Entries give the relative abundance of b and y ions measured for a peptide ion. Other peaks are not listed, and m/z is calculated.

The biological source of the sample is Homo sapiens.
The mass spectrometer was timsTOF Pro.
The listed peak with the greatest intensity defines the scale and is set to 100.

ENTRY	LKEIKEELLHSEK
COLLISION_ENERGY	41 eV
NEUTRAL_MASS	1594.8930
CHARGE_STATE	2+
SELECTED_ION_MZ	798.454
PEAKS
242.186; 49 b2
363.187; 48 y3
371.229; 100 b3
484.313; 42 b4
500.246; 51 y4
612.408; 11 b5
613.330; 42 y5
726.414; 51 y6
741.451; 29 b6
855.457; 9 y7
984.500; 37 y8
1096.661; 11 b9
1112.595; 39 y9
1225.679; 9 y10
1320.752; 10 b11
1354.721; 9 y11
END

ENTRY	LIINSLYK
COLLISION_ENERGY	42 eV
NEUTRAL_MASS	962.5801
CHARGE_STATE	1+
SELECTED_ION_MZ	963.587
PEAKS
310.176; 76 y2
423.260; 100 y3
454.302; 51 b4
510.292; 15 y4
541.334; 54 b5
624.335; 32 y5
654.418; 64 b6
737.419; 86 y6
817.482; 99 b7
END

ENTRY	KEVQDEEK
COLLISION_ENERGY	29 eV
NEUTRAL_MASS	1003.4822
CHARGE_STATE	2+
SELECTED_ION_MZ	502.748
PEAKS
258.145; 20 b2
276.155; 100 y2
357.213; 76 b3
405.198; 33 y3
485.272; 17 b4
520.225; 80 y4
600.299; 68 b5
648.284; 82 y5
729.341; 65 b6
747.352; 85 y6
858.384; 36 b7
876.395; 100 y7
END

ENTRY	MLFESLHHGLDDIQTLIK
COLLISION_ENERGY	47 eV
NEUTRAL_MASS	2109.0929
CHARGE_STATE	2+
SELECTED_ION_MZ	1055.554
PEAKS
245.132; 47 b2
260.197; 100 y2
373.281; 75 y3
474.329; 69 y4
602.387; 44 y5
608.275; 93 b5
715.471; 84 y6
721.359; 20 b6
830.498; 38 y7
858.418; 95 b7
945.525; 65 y8
995.477; 84 b8
1115.631; 51 y10
1280.609; 49 b11
END

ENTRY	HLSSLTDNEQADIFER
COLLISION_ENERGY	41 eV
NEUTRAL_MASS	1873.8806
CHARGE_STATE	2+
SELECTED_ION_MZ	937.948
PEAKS
251.150; 100 b2
304.162; 36 y2
425.214; 76 b4
451.230; 81 y3
538.298; 38 b5
750.378; 32 y6
754.373; 50 b7
878.437; 57 y7
1121.522; 35 y9
END

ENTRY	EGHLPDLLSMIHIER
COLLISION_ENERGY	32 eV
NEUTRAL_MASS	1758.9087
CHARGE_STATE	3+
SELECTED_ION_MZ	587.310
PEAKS
277.656; 39 y4 2+
304.162; 32 y2
324.130; 67 b3
334.198; 31 y5 2+
399.718; 34 y6 2+
417.246; 37 y3
437.214; 38 b4
438.235; 20 b8 2+
443.234; 23 y7 2+
499.776; 34 y8 2+
534.267; 25 b5
547.271; 38 b10 2+
554.305; 53 y4
556.318; 31 y9 2+
613.832; 19 y10 2+
649.294; 27 b6
662.358; 63 y11 2+
667.389; 51 y5
718.900; 15 y12 2+
762.378; 29 b7
793.406; 32 b14 2+
798.429; 37 y6
815.940; 15 y14 2+
875.462; 13 b8
885.461; 100 y7
962.494; 34 b9
998.545; 26 y8
1093.535; 15 b10
1111.629; 15 y9
1226.656; 19 y10
END

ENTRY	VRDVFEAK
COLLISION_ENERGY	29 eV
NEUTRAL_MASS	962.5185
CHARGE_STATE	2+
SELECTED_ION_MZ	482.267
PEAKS
218.150; 36 y2
256.177; 14 b2
347.193; 7 y3
371.204; 24 b3
470.272; 50 b4
494.261; 7 y4
593.329; 17 y5
617.341; 63 b5
708.356; 15 y6
746.383; 100 b6
817.420; 28 b7
END

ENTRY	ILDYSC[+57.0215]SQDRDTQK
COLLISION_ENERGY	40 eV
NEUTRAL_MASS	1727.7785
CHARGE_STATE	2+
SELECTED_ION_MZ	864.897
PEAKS
342.202; 81 b3
376.219; 100 y3
505.266; 92 b4
752.328; 98 b6
890.433; 42 y7
977.465; 50 y8
1137.495; 46 y9
1224.527; 75 y10
1353.574; 21 b11
END

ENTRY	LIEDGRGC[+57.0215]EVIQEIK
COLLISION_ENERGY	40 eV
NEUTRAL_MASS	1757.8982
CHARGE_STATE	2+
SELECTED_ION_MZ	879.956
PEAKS
227.175; 73 b2
260.197; 52 y2
389.239; 72 y3
471.245; 44 b4
517.298; 36 y4
630.382; 78 y5
684.367; 73 b6
901.420; 100 b8
1030.462; 100 b9
1075.545; 55 y9
1129.531; 45 b10
1499.716; 84 b13
END

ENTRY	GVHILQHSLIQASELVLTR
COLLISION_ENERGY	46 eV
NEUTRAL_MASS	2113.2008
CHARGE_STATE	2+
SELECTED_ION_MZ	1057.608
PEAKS
294.156; 32 b3
389.251; 56 y3
407.240; 100 b4
488.319; 51 y4
520.324; 25 b5
648.383; 66 b6
785.442; 39 b7
817.478; 36 y7
872.474; 9 b8
888.515; 33 y8
1016.573; 23 y9
1098.642; 40 b10
1329.774; 9 y12
END

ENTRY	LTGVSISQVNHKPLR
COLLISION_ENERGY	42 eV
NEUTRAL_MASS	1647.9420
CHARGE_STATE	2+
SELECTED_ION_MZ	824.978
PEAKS
272.160; 66 b3
371.229; 36 b4
385.256; 100 y3
513.351; 74 y4
650.410; 49 y5
764.453; 30 y6
863.521; 33 y7
991.580; 19 y8
1078.612; 79 y9
1191.696; 58 y10
1264.701; 36 b12
1278.728; 30 y11
END

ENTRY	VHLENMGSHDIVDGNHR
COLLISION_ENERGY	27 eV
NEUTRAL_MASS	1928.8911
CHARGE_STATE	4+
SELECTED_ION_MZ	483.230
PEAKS
237.135; 97 b2
240.134; 11 b4 2+
242.125; 24 y4 2+
312.178; 44 y2
349.172; 14 y6 2+
350.219; 28 b3
391.187; 23 b7 2+
405.714; 33 y7 2+
426.221; 33 y3
463.228; 39 y8 2+
479.261; 38 b4
483.242; 72 y4
503.232; 36 b9 2+
531.757; 14 y9 2+
560.746; 37 b10 2+
575.273; 42 y10 2+
593.304; 56 b5
598.269; 100 y5
603.784; 25 y11 2+
617.288; 22 b11 2+
669.304; 21 y12 2+
697.338; 18 y6
724.335; 19 b13 2+
724.345; 10 b6
726.326; 34 y13 2+
781.366; 14 b7
790.847; 21 y14 2+
810.422; 37 y7
868.398; 10 b8
925.449; 33 y8
1062.508; 10 y9
1120.484; 26 b10
1149.540; 5 y10
1206.561; 5 y11
END